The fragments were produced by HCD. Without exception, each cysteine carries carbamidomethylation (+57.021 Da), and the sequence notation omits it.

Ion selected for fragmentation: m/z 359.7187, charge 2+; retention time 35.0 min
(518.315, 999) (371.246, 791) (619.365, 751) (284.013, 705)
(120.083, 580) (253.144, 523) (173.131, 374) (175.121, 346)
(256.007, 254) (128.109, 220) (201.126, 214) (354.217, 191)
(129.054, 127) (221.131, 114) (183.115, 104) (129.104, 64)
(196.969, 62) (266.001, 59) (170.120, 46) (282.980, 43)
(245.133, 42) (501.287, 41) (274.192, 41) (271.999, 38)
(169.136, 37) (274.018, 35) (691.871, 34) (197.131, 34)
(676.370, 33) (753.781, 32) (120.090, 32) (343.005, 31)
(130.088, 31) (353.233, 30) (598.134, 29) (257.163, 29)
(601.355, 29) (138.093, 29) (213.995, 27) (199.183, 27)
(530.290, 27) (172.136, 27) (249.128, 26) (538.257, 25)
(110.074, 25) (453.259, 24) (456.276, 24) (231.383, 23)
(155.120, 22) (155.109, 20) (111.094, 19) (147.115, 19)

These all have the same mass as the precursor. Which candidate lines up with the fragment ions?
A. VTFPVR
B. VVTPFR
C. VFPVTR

Option A. In terms of matched b and y ions, the counts are 6 for A, 2 for B and 2 for C.

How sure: 99%
Assigned peaks: Imm-F = 120.083, int. PV-CO = 169.136, a2 = 173.131, y1 = 175.121, b2-H2O = 183.115, int. PV = 197.131, b2 = 201.126, int. TF-CO = 221.131, int. FP = 245.133, int. TF = 249.128, y2-NH3 = 257.163, y2 = 274.192, y3-H2O = 353.233, y3-NH3 = 354.217, y3 = 371.246, y4-NH3 = 501.287, y4 = 518.315, y5-H2O = 601.355, y5 = 619.365